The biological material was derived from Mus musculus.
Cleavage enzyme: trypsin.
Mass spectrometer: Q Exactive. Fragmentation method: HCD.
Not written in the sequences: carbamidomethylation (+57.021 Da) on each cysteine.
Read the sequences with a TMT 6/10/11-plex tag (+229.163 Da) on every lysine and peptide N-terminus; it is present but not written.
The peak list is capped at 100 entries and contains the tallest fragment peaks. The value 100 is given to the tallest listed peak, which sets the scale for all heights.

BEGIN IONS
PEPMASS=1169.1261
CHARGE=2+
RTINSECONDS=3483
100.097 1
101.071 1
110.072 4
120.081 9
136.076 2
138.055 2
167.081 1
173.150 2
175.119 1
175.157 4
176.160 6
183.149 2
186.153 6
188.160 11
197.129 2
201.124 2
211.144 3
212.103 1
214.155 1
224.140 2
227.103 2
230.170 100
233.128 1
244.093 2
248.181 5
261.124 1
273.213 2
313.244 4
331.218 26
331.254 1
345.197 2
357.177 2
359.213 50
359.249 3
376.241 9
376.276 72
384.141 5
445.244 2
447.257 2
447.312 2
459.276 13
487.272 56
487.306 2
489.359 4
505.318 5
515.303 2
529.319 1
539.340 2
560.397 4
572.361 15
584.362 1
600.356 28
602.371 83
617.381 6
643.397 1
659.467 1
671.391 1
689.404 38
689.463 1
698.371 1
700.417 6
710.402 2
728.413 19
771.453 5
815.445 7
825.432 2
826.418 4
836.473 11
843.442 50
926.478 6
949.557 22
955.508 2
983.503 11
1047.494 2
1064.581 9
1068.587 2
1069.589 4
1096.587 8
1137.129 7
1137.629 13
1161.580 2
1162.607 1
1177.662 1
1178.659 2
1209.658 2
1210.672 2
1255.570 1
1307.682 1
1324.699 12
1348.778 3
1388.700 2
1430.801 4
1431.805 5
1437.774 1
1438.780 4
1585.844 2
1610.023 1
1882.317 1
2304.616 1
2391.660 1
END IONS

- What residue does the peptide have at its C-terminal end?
  Lysine [K].

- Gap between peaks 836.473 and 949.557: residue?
  The distance between the peaks is 113.084, which fits the residue mass of leucine or isoleucine (L/I), 113.084.

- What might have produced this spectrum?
  1. EQLQDM[Oxidation]GLIDLFSPEK: 99%

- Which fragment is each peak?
  101.071	Imm-Q
120.081	Imm-F
227.103	int PE
230.170	cleaved tag
244.093	int QD
331.218	a1+
357.177	int LQD
359.213	b1+
359.249	y1-NH3+
376.276	y1+
445.244	int LFSP
459.276	a2+
487.272	b2+
487.306	y2-H2O+
505.318	y2+
572.361	a3+
584.362	y3-H2O+
600.356	b3+
602.371	y3+
671.391	y4-H2O+
689.404	y4+
700.417	a4+
710.402	b4-H2O+
728.413	b4+
815.445	a5+
825.432	b5-H2O+
826.418	b5-NH3+
836.473	y5+
843.442	b5+
926.478	b6-CH4SO+
949.557	y6+
983.503	b7-CH4SO+
1047.494	b7+
1064.581	y7+
1096.587	b8-CH4SO+
1137.129	prec-CH4SO++
1137.629	prec-CH4SO++ isotope
1177.662	y8+
1324.699	b10-CH4SO+
1388.700	b10+
1430.801	y11-CH4SO+
1431.805	y11-CH4SO+ isotope
1437.774	b11-CH4SO+

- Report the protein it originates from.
  Antithrombin-III (Serpinc1, P32261), residues 366 to 381.